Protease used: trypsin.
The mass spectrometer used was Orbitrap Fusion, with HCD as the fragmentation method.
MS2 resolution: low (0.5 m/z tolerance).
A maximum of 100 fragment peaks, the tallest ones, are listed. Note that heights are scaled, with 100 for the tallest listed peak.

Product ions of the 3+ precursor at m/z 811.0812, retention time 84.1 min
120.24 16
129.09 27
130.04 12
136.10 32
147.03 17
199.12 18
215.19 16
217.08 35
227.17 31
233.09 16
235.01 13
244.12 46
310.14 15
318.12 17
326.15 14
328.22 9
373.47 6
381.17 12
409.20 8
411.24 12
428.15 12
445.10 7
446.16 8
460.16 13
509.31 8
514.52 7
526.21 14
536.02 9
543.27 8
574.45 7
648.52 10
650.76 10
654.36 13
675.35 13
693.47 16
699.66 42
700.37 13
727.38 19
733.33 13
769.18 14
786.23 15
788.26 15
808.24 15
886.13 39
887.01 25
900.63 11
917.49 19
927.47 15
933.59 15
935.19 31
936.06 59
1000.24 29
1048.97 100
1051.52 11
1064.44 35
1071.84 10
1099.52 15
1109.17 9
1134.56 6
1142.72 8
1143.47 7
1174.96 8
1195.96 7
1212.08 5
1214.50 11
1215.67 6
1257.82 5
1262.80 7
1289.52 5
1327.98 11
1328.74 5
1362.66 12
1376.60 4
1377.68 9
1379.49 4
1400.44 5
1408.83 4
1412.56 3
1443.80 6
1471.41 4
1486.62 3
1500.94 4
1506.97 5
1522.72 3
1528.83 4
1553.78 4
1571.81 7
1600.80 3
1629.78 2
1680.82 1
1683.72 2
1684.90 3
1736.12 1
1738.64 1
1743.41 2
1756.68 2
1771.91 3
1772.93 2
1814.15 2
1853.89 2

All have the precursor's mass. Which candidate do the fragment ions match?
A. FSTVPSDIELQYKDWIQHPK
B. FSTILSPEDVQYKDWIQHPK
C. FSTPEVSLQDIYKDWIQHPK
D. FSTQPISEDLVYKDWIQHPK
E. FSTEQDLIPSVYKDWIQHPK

Candidate C.

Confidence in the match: 99%
Annotation:
129.09	y1-H2O
136.10	immonium Y
147.03	y1
217.08	b2-H2O or b4++
227.17	y2-NH3
235.01	b2
244.12	y2
318.12	b3-H2O
381.17	y3
509.31	y4
526.21	y8++
699.66	y17+++
733.33	y18+++
786.23	y12++
808.24	y6
886.13	y14++
935.19	y15++
1000.24	y16++
1048.97	y17++
1051.52	y8
1099.52	y18++
1142.72	y19++
1214.50	y9
1215.67	y9 M+1
1362.66	b12-H2O
1553.78	y12-NH3
1683.72	y13